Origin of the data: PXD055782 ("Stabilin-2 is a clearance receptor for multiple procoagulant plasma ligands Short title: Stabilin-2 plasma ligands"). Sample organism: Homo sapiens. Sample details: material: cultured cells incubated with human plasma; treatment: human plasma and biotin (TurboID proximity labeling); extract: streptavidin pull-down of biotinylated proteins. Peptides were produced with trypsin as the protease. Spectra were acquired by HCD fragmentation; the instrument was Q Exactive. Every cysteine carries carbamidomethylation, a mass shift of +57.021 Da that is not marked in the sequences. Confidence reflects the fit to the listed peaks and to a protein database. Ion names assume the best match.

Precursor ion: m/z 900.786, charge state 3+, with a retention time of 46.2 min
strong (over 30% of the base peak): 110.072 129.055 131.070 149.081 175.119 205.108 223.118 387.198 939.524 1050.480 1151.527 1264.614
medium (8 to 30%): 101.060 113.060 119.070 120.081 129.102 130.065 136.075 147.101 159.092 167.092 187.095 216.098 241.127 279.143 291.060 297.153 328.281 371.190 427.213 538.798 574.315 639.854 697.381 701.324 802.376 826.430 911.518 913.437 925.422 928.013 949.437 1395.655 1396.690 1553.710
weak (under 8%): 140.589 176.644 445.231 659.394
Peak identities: 175.119 -> y1+ +R; 387.198 -> y3+ +PD; 701.324 -> y6+ +AQD; 802.376 -> y7+ +T; 949.437 -> y8+ +F; 1050.480 -> y9+ +T; 1151.527 -> y10+ +T; 1264.614 -> y11+ +L; 1395.655 -> y12+ +M; 1553.710 -> y14+ +GT; 826.430 -> b7+; 939.524 -> b8+ +L; 538.798 -> b9++ +H; 574.315 -> b10++ +A; 110.072 -> Imm-H; 120.081 -> Imm-F
First choice: IIRQEEGLHAGTMLTTFTAQDPDR, probability 0.99
PTMs: none | Calculated mass: 2699.3337 Da | Explained intensity: 40% | Protein match: Cadherin-2 (CDH2, P19022) | Location: 503-526 | Order taken from the database: I1-G7, G11-T12, A19-D21, P22-D23